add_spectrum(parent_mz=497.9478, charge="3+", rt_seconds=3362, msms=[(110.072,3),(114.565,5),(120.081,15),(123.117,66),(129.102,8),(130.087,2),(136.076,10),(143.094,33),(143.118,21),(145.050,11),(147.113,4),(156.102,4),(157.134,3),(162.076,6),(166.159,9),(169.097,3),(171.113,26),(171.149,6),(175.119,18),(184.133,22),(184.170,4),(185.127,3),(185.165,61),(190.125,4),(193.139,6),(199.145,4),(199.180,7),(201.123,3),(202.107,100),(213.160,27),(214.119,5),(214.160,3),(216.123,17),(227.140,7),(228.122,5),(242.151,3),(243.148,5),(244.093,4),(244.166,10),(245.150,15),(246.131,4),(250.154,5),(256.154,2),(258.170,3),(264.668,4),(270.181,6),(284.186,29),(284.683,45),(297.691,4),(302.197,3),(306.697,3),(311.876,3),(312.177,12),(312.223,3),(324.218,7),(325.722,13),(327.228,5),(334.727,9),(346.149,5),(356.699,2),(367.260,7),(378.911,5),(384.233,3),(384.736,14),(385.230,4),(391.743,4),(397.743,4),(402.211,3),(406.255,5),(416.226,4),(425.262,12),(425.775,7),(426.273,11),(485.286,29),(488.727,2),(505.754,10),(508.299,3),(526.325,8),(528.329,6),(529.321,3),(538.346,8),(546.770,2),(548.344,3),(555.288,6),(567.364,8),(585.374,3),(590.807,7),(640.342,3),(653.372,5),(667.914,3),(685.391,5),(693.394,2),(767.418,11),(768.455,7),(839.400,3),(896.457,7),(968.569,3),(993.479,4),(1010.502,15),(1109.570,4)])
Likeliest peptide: LVVAVNENDILHR, 99%
Modified residues: none
Molecular formula: C65H110N20O20
Precursor error: +0.7 ppm
Matched intensity: 22%
Bonds covered: 11 of 12
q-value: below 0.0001
Protein match: threonine synthase (TS, D8LN21)
Protein positions: 305-317
Protein's organism: Ectocarpus siliculosus
Order taken from the database: L1-V2
Interpreted peaks: 110.072 = imm. H, 175.119 = y1, 185.165 = a2, 213.160 = b2, 270.181 = internal VVA, 312.177 = y2, 425.262 = y3, 505.754 = y8^2+, 538.346 = y4, 546.770 = y9-NH3^2+, 555.288 = y9^2+, 590.807 = y10^2+, 640.342 = y11^2+, 653.372 = y5, 767.418 = y6, 896.457 = y7, 993.479 = y8-NH3, 1010.502 = y8, 1109.570 = y9

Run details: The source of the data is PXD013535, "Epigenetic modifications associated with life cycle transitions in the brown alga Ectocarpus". The biological source of the sample is Ectocarpus siliculosus. The sample: strain: Ec32; material: histones from isolated nuclei; extract: acid-extracted histones, SDS-PAGE gel band, protease digest. Enzyme: trypsin. Run on Q Exactive HF-X, fragmented with HCD.